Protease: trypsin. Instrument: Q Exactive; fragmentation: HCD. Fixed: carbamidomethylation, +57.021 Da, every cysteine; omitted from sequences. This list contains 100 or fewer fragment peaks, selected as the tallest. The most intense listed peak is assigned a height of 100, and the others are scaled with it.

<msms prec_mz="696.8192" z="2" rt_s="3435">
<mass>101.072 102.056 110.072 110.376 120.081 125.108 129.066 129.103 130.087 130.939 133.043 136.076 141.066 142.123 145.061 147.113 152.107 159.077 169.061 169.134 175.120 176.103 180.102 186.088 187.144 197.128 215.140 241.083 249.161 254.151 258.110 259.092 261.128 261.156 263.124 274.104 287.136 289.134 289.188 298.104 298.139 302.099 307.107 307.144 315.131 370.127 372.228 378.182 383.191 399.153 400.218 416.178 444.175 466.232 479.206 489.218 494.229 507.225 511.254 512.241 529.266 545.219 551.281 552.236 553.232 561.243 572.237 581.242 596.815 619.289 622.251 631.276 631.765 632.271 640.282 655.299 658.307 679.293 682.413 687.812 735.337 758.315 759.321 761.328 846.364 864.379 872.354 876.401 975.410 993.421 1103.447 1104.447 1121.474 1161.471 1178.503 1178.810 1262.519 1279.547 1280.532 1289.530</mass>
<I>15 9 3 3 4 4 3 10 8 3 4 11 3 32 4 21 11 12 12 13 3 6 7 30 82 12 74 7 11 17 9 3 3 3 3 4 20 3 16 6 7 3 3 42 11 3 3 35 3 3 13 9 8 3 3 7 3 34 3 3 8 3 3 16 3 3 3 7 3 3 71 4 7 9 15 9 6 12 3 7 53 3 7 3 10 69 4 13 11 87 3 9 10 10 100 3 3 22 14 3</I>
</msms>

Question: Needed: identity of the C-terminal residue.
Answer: K (lysine).

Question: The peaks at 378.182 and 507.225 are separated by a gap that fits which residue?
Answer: The separation is 129.043, consistent with glutamate (E) at residue mass 129.043.

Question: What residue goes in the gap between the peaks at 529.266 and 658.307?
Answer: The match is glutamate (E): gap 129.041, residue mass 129.043.

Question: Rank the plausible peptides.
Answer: LTGQEEIDEACK (near certain)

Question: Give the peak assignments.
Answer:
m/z 101.072: immonium Q
m/z 102.056: immonium E
m/z 129.103: y1-H2O
m/z 130.087: y1-NH3
m/z 133.043: immonium C(cam)
m/z 141.066: internal TG-H2O
m/z 147.113: y1
m/z 159.077: internal TG
m/z 186.088: internal GQ
m/z 187.144: a2
m/z 197.128: b2-H2O
m/z 215.140: b2
m/z 241.083: internal EE-H2O
m/z 254.151: b3-H2O
m/z 258.110: internal QE
m/z 259.092: internal EE
m/z 287.136: internal TGQ
m/z 289.134: y2-H2O
m/z 307.144: y2
m/z 315.131: internal GQE
m/z 378.182: y3
m/z 383.191: b4-NH3
m/z 400.218: b4
m/z 416.178: internal TGQE
m/z 444.175: internal GQEE
m/z 489.218: y4-H2O
m/z 507.225: y4
m/z 511.254: b5-H2O
m/z 512.241: b5-NH3
m/z 529.266: b5
m/z 552.236: y9-H2O²⁺
m/z 561.243: y9²⁺
m/z 581.242: y10-NH3²⁺
m/z 622.251: y5
m/z 631.276: y11-H2O²⁺
m/z 631.765: y11-NH3²⁺
m/z 632.271: y11-NH3²⁺+i
m/z 640.282: y11²⁺
m/z 658.307: b6
m/z 687.812: p-H2O²⁺
m/z 735.337: y6
m/z 846.364: y7-H2O
m/z 864.379: y7
m/z 975.410: y8-H2O
m/z 993.421: y8
m/z 1104.447: y9-NH3
m/z 1121.474: y9
m/z 1161.471: y10-NH3
m/z 1178.503: y10
m/z 1262.519: y11-NH3
m/z 1279.547: y11

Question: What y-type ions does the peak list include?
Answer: y1, y2, y3, y4, y5, y6, y7, y8, y9, y10 and y11.

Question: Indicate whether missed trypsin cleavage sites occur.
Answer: No.

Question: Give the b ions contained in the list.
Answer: b2, b4, b5 and b6.

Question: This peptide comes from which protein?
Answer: ATP-dependent RNA helicase DHX15 (DHX15, O43143, Homo sapiens), residues 356 to 367; it is shared, with other genes numbering 8.